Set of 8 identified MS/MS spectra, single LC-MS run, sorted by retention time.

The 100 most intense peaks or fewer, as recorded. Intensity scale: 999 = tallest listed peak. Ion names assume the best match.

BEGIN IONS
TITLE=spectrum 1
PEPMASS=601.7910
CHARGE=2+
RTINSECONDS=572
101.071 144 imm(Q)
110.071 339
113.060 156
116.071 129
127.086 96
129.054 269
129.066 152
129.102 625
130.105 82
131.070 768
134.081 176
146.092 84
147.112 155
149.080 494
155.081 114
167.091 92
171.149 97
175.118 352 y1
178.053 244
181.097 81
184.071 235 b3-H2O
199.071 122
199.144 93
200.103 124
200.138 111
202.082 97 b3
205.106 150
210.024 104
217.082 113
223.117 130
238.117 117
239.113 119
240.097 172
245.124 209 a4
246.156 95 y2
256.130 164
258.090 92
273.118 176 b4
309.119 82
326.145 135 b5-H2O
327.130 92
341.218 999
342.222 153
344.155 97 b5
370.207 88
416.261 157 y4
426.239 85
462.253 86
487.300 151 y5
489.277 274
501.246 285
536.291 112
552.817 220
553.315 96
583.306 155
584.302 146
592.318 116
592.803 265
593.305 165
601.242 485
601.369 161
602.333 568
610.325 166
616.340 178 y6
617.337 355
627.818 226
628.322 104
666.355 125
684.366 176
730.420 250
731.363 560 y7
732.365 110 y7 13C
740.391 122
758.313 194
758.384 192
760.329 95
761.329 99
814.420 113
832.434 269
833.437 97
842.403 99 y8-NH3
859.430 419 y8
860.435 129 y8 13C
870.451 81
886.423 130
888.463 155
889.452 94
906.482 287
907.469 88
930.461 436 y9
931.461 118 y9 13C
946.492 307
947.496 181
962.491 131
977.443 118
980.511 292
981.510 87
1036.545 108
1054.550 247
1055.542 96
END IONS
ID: GSGAAQDEAGLAR
Confidence: confident
Mods: none; Precursor mass error: -1.1 ppm; Organism: Mus musculus; Measured neutral mass: 1201.567 Da; Order not fixed by the main ion series: G1-G3, G10-L11

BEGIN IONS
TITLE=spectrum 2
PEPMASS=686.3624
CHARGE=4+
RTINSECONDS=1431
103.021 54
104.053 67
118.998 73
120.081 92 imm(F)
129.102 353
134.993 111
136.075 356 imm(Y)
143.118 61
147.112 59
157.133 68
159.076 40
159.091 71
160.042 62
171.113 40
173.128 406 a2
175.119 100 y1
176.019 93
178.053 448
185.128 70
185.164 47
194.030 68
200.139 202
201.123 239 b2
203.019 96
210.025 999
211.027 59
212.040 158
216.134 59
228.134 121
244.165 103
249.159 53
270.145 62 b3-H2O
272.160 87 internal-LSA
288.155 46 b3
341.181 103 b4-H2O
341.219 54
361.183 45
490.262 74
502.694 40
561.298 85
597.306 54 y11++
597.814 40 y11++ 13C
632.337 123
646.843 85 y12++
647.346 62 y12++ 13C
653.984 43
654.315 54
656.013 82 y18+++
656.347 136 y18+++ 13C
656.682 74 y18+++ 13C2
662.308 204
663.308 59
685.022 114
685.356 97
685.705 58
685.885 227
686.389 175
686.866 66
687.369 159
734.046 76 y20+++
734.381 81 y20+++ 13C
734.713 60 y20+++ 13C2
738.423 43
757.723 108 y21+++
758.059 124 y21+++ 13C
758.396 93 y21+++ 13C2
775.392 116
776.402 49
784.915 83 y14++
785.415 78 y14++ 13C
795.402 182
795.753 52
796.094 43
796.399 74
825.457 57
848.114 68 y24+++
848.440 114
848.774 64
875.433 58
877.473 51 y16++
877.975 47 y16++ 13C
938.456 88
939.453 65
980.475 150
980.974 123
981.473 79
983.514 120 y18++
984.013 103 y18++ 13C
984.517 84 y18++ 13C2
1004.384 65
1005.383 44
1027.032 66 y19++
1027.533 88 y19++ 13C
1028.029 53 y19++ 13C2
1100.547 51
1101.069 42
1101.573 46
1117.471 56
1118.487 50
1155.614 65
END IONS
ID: SLSALAFSPDGKYIVTGENGHRPAVR
Confidence: confident
Mods: none; Precursor mass error: -1.6 ppm; Organism: Mus musculus; Measured neutral mass: 2741.420 Da; Order not fixed by the main ion series: S1-L2, A4-L5, P9-D10, G11-K12, Y13-I14, T16-V25

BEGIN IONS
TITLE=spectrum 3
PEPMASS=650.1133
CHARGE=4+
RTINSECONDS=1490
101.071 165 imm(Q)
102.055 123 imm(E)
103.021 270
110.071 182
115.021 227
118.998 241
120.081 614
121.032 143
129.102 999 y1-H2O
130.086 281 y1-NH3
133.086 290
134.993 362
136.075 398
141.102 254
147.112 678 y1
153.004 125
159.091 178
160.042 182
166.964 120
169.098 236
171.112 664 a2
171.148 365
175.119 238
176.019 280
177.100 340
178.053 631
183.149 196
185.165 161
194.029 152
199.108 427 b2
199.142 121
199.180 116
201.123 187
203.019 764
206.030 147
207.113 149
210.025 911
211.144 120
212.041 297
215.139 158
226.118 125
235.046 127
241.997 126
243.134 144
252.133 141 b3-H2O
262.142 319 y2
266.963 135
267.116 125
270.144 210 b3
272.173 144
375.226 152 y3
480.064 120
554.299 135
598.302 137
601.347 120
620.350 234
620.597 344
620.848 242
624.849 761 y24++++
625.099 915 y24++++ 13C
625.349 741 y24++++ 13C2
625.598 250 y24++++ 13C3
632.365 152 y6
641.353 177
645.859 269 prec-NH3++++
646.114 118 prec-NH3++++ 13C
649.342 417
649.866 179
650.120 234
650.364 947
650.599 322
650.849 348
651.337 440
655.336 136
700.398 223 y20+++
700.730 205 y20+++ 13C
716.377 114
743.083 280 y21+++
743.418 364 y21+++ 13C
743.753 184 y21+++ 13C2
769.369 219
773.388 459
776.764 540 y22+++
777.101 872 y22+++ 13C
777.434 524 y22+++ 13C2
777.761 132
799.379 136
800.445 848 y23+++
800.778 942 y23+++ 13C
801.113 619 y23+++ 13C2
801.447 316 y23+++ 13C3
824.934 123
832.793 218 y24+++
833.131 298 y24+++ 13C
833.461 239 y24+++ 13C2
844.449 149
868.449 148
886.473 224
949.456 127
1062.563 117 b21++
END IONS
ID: TPATQAIRVEAISLRPSSSASVLDK
Confidence: confident
Mods: none; Precursor mass error: +2.2 ppm; Organism: Mus musculus; Measured neutral mass: 2596.424 Da; Order not fixed by the main ion series: A6-S19, A20-S21

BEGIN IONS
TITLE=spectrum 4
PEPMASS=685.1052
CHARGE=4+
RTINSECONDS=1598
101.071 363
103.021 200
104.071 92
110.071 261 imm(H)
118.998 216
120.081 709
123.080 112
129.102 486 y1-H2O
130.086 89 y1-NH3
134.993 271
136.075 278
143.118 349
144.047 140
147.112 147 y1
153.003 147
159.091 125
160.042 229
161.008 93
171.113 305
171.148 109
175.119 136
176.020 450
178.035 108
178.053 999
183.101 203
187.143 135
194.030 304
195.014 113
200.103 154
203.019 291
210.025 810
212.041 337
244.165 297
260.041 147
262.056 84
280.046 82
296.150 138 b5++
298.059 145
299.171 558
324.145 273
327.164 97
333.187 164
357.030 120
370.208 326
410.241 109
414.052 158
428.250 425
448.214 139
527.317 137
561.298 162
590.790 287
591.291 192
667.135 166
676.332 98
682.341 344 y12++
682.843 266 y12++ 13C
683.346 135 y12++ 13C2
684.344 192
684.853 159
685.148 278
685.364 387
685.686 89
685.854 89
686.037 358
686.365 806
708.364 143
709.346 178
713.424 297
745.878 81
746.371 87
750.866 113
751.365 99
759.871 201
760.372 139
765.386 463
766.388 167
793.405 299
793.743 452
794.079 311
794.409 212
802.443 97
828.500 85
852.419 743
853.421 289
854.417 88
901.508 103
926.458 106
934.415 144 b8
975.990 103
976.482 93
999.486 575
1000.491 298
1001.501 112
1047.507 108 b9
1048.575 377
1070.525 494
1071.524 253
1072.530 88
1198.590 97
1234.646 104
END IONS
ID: ETTMKDLDIITIPSHNVVMVHESK
Confidence: probable
Mods: none; Precursor mass error: +3.3 ppm; Organism: Mus musculus; Measured neutral mass: 2736.392 Da; Order not fixed by the main ion series: E1-K5, D6-D8, I10-I12, P13-S23

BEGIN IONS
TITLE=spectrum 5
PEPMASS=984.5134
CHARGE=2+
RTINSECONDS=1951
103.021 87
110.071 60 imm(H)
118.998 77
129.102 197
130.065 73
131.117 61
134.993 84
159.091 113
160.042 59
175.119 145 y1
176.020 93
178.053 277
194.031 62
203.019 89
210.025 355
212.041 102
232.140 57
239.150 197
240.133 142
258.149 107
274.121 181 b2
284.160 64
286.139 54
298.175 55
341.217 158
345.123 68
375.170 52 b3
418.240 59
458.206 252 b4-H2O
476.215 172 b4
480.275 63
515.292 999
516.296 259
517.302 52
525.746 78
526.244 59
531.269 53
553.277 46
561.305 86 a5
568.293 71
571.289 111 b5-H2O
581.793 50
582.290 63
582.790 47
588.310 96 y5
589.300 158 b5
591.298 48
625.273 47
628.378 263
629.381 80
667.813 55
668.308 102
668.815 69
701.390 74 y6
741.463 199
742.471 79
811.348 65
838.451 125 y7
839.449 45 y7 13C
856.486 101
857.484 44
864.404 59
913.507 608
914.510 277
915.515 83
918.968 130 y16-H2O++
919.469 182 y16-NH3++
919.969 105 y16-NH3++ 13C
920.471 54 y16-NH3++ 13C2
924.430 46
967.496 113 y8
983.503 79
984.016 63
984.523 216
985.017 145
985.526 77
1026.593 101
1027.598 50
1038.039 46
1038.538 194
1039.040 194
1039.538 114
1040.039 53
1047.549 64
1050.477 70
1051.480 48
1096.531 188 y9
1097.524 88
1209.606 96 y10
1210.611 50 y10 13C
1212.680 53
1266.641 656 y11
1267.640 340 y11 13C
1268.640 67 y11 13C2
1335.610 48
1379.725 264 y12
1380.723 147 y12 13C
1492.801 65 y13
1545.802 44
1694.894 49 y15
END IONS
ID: IC(+57.02)TTLIGLEEHLNALDR
Confidence: confident
Mods: carbamidomethylation on C2; Precursor mass error: -1.2 ppm; Organism: Mus musculus; Measured neutral mass: 1967.012 Da; Order not fixed by the main ion series: I1-C2, N13-D16

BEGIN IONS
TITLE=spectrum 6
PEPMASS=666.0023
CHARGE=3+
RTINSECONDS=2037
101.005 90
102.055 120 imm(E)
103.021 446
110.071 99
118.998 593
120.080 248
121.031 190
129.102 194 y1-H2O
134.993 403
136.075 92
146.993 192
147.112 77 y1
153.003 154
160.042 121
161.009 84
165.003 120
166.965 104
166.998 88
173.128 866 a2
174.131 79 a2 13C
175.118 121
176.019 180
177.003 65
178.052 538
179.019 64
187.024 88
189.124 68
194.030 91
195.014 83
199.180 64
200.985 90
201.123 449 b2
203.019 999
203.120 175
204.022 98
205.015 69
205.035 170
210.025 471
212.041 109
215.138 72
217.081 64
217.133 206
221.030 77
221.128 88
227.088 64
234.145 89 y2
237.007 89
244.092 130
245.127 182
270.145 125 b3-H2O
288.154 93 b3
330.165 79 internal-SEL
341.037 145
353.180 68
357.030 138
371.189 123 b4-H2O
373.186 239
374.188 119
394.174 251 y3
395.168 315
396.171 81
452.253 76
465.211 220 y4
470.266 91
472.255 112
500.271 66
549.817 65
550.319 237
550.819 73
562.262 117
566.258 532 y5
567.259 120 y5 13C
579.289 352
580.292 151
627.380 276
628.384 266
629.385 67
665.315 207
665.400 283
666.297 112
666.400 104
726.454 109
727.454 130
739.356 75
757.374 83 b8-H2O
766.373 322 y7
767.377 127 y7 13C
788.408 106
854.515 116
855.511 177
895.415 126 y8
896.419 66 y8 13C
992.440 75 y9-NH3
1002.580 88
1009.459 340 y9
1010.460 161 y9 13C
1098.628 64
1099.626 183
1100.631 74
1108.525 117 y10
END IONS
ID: SLSTVASELVNETVTAC(+57.02)SK
Confidence: confident
Mods: carbamidomethylation on C17; Precursor mass error: +1.0 ppm; Organism: Mus musculus; Measured neutral mass: 1994.985 Da; Order not fixed by the main ion series: S1-L2, T4-L9, T13-V14

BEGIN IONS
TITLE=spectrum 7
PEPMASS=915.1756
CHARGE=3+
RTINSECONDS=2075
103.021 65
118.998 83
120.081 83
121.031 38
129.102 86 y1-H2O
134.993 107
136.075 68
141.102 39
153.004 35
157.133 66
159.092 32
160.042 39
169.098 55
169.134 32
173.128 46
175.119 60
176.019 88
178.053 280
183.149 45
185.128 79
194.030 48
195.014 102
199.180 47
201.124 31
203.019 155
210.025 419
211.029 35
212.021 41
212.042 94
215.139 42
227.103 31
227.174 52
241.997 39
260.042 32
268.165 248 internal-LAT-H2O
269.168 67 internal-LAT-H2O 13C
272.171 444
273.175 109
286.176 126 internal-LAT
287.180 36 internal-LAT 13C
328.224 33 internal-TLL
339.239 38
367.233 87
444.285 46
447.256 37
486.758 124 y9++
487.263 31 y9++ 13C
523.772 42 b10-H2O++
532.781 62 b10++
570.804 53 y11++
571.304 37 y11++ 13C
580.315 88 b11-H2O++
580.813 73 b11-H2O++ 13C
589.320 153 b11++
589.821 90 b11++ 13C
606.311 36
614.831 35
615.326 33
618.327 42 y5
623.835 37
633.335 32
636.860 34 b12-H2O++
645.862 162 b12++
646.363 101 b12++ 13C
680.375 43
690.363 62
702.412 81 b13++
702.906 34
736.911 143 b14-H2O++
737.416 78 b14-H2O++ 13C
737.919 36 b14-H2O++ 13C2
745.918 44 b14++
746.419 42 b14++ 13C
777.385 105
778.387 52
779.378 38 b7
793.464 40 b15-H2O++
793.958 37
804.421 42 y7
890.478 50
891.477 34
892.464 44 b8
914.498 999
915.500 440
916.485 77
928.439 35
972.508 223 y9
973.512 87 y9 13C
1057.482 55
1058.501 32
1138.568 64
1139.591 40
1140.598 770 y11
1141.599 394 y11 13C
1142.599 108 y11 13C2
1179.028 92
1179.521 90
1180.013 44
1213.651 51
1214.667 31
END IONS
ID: NKHAAQELATLLLSLPAPASVQQQSK
Confidence: confident
Mods: none; Precursor mass error: +0.8 ppm; Organism: Mus musculus; Measured neutral mass: 2742.505 Da; Order not fixed by the main ion series: N1-E7, A9-T10, P16-A17, P18-A19, S20-V21, Q22-K26

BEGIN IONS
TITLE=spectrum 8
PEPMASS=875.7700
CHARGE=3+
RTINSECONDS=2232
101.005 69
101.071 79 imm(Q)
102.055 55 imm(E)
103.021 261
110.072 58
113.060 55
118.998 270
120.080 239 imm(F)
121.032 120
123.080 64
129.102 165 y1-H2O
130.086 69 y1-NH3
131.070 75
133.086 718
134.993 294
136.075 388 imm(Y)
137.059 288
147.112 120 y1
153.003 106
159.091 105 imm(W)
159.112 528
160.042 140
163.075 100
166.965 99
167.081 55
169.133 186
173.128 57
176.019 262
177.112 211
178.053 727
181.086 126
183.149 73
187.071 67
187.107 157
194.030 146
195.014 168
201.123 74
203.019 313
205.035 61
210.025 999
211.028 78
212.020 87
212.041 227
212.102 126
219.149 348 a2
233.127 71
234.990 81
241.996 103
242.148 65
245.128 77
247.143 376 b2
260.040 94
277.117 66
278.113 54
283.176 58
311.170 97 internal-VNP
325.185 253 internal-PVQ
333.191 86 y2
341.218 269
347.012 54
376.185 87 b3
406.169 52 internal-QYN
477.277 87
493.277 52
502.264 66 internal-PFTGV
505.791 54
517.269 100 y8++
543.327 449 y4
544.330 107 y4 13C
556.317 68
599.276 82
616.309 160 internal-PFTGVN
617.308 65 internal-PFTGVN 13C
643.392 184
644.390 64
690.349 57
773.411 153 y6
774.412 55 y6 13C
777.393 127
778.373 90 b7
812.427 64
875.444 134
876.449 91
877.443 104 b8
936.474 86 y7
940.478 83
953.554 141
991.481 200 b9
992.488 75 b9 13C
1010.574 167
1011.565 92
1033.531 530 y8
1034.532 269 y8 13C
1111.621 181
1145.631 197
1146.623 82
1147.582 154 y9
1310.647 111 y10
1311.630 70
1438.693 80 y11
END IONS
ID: VFEPFTGVNPVQYNPYTEPLWK
Confidence: confident
Mods: none; Precursor mass error: -2.6 ppm; Organism: Mus musculus; Measured neutral mass: 2624.288 Da; Order not fixed by the main ion series: V1-F2, P4-G7, P10-V11, T17-E18, P19-L20

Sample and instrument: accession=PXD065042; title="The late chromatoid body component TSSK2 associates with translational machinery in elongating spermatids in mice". The specimen is from Mus musculus. Sample details: strain: C57BL/6; material: testis lysate; treatment: anti-TSSK2 immunoprecipitation; extract: co-immunoprecipitation on Protein G beads. Cleaved with trypsin. Fragmentation was carried out by HCD, with Q Exactive HF as the instrument.